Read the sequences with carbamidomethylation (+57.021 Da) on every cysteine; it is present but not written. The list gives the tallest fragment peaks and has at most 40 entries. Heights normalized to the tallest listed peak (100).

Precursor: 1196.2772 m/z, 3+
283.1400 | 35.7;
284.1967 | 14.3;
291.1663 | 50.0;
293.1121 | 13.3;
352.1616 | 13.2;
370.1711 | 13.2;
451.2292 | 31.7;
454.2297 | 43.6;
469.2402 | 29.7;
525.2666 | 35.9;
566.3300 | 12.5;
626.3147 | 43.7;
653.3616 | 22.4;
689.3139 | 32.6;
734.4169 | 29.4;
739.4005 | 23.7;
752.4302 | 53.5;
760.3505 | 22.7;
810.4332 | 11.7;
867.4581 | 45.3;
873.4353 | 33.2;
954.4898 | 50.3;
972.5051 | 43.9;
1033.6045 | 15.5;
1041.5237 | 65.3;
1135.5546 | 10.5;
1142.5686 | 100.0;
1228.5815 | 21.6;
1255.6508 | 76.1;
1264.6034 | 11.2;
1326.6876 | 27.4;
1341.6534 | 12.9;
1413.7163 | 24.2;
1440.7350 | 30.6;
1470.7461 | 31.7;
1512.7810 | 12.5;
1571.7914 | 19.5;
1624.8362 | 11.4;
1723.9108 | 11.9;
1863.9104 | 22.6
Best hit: AIVPNASVPALYEDALVYETGSAITSSGALTAYSGK
How sure: very strong, 99%
Monoisotopic mass: 3585.8090 Da
Error: +0.2 ppm
Share of listed intensity explained: 80%
Bond coverage: 22 of 35
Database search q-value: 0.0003
Measured neutral mass: 3585.810 Da
Termini: one end was not made by the enzyme
Residues the ladder does not order: A1-V3, P4-A6, P9-L11, Y12-D14, A15-V17, Y18-E19, S34-K36
Marked peaks: 283.1400 int PNA | 284.1967 b3 | 291.1663 y3 | 293.1121 int YE | 370.1711 int PNAS | 454.2297 y4 | 469.2402 int PNASV | 525.2666 y5 | 566.3300 b6 | 626.3147 y6 | 653.3616 b7 | 689.3139 int PALYED | 734.4169 b8-H2O | 739.4005 y7 | 752.4302 b8 | 810.4332 y8 | 867.4581 y9 | 954.4898 y10 | 1033.6045 b11 | 1041.5237 y11 | 1142.5686 y12 | 1255.6508 y13 | 1326.6876 y14 | 1413.7163 y15 | 1440.7350 b14 | 1470.7461 y16 | 1571.7914 y17 | 1863.9104 y19

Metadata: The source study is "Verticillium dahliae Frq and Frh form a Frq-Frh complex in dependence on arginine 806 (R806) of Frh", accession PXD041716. Organism(s): Verticillium dahliae JR2. Sample details: strain: JR2; material: mycelium; medium: simulated xylem medium; time: 2 days; extract: GFP pull-down eluate. Protease used: trypsin. The measurements were made on Q Exactive HF. Note that fragments of known charge are reported as if singly charged.